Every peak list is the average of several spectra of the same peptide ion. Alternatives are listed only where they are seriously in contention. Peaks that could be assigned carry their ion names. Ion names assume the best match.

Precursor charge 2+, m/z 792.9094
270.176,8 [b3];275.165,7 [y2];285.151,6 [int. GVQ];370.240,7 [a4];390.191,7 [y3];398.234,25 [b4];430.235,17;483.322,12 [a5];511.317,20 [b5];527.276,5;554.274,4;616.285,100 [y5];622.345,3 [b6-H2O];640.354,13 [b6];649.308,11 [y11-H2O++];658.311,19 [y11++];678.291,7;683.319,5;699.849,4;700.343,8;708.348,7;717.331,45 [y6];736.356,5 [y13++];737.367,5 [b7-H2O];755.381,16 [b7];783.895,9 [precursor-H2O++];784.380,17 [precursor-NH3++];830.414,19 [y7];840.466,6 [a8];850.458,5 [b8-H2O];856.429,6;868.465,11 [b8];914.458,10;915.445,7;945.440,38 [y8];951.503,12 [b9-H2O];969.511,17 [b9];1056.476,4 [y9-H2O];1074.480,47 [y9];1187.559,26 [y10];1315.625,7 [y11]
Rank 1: LGVQLEDLTPEDQK (prob. 99%)
Modified residues: none; Calculated mass: 1583.8043 Da; Intensity explained: 87%; Residues whose order the peaks leave open: G2-V3, P10-E11, Q13-K14

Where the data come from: Species sampled: Zea mays. The data were collected using CID fragmentation.